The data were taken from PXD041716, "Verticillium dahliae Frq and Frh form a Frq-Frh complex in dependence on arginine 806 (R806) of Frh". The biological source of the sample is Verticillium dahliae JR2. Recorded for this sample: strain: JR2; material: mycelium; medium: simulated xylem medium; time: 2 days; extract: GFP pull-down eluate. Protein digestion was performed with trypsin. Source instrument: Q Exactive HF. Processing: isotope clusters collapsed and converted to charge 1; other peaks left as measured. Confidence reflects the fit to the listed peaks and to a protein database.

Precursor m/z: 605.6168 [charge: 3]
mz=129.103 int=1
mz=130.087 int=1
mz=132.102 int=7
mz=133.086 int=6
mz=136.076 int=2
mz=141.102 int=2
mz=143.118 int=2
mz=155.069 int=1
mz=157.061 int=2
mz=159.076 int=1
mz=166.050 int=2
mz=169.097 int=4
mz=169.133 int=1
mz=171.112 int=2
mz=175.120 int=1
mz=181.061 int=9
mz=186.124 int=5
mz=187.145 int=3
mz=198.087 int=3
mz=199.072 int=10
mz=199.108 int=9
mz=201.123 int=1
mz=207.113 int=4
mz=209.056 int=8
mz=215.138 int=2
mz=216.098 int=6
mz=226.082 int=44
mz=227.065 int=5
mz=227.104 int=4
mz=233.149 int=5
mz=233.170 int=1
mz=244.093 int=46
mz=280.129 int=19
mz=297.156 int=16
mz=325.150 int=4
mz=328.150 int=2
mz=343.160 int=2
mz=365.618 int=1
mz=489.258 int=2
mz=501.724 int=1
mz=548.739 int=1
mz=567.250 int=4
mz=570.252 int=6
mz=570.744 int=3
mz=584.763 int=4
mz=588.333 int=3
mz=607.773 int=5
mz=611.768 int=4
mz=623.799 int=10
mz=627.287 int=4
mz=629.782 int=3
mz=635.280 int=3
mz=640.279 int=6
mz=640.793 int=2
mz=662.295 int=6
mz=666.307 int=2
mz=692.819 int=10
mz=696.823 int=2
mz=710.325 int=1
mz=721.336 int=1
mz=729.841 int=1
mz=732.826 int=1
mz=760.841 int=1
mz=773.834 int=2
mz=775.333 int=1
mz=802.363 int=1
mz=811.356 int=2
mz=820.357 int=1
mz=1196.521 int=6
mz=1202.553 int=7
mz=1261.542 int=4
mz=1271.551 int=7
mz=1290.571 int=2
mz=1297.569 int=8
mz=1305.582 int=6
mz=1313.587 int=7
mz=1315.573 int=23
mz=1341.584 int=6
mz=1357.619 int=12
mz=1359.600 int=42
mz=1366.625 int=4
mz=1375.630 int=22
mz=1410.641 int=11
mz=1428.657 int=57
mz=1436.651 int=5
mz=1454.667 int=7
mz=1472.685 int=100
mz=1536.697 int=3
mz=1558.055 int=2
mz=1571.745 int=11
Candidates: {"ENVPETVTPLAYETTI and a calcium ion in place of two protons (+37.947 Da), position not fixed by the fragments": 0.25, "another sequence or form": 0.75}
Precursor neutral mass: 1813.829 Da
Peak labels: 132.102 [y1], 136.076 [imm. Y], 215.138 [y2-H2O], 216.098 [a2], 226.082 [b2-H2O], 227.065 [b2-NH3], 233.149 [y2], 244.093 [b2], 325.150 [b3-H2O], 328.150 [int(PET)], 343.160 [b3], 1357.619 [y12-H2O], 1375.630 [y12], 1454.667 [y13-H2O], 1472.685 [y13], 1571.745 [y14]